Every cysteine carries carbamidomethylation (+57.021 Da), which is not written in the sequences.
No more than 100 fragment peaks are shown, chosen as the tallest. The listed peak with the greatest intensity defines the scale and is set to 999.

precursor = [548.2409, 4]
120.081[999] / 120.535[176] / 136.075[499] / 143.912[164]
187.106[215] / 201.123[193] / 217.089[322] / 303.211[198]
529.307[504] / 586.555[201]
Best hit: EDYHFDDGLFSGYDPEKR
Probability: 60%
Precursor neutral mass: 2188.934 Da
Ions assigned: 120.081 is imm(F) | 529.307 is y_4 | 136.075 is imm(Y) | 303.211 is y_2

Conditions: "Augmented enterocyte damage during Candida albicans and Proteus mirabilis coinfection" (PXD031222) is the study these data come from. The study's record names Candida albicans and Proteus mirabilis HI4320. The sample: strain: HI4320; medium: KBM cell culture medium; treatment: none (unconditioned medium); time: 5 h. Protein digestion was performed with trypsin. MS used: Q Exactive HF.